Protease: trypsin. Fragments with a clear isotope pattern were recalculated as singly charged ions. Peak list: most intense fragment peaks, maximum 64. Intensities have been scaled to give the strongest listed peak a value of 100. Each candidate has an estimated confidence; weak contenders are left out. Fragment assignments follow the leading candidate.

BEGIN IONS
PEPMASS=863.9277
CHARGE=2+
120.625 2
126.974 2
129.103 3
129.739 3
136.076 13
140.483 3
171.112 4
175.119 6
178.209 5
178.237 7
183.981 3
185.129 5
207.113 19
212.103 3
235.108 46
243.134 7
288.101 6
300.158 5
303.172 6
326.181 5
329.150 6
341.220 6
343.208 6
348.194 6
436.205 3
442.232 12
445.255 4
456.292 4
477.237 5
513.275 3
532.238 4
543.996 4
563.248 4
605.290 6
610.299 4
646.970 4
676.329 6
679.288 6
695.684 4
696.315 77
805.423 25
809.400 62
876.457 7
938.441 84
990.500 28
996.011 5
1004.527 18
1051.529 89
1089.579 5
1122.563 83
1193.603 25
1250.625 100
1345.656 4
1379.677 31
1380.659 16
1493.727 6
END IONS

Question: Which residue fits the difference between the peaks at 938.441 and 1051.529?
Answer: Delta = 113.088; match: leucine or isoleucine (L/I) (residue mass 113.084).

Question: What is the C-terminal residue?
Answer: Arginine, R.

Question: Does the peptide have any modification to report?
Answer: The answer is yes: carbamidomethylation on C14.

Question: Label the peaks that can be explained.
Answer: 175.12 [y1]; 436.21 [y3]; 696.32 [y5]; 809.40 [y6]; 938.44 [y7]; 1051.53 [y8]; 1122.56 [y9]; 1193.60 [y10]; 1250.63 [y11]; 1379.68 [y12]; 235.11 [b2]; 348.19 [b3]; 477.24 [b4]; 605.29 [b6]; 676.33 [b7]; 679.29 [y5-NH3]; 207.11 [a2]; 185.13 [internal AL]; 243.13 [internal LE]; 300.16 [internal LEG]; 136.08 [immonium Y]

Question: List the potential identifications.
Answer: YALEGAAIELPYTC(cam)R
Probability correct: 0.99

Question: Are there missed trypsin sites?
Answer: None present.

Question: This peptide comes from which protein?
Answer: Nuclear pore membrane glycoprotein 210 (LOC113491631, A0A7E5V897, Trichoplusia ni), residues 1455 to 1469.

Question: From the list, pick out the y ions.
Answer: y1, y3, y5, y6, y7, y8, y9, y10, y11 and y12.